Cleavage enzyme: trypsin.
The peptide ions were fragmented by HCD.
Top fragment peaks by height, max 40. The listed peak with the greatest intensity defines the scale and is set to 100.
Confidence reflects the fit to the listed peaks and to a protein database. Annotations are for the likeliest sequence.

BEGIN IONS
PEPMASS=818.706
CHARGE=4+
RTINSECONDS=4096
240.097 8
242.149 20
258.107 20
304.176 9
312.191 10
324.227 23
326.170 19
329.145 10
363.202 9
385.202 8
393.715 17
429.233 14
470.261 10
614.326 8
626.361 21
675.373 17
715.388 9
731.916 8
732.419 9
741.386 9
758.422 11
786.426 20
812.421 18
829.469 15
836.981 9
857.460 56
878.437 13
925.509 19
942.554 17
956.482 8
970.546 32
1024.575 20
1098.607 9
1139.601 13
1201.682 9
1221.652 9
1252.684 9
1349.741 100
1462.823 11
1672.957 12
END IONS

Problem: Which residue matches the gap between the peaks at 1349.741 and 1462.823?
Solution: Gap 113.082: leucine or isoleucine (L/I), residue mass 113.084.

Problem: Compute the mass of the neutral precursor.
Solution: 3270.795 Da. Working: subtract the proton mass 1.00728 from the m/z, then multiply by 4.

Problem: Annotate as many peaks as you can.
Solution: [(470.26, "y4"), (626.36, "y5"), (741.39, "y6"), (812.42, "y7"), (925.51, "y8"), (1024.58, "y9"), (1139.60, "y10"), (1252.68, "y11"), (1349.74, "y12"), (675.37, "y12(2+)"), (1462.82, "y13"), (731.92, "y13(2+)"), (1672.96, "y15"), (836.98, "y15(2+)"), (829.47, "y23(3+)"), (304.18, "b2"), (715.39, "b6"), (786.43, "b7"), (393.72, "b7(2+)"), (857.46, "b8"), (429.23, "b8(2+)"), (970.55, "b9"), (1098.61, "b10"), (614.33, "b11(2+)"), (385.20, "b7-17(2+)"), (942.55, "a9"), (240.10, "int QE-18"), (242.15, "int LQ"), (258.11, "int QE"), (312.19, "int TPI"), (324.23, "int PIL"), (326.17, "int PLD"), (329.15, "int QEA"), (732.42, "y13(2+) isotope")]

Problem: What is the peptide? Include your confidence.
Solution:
1) FRVPTNAALQEALSTPILPLDVLADRPPEK [99%]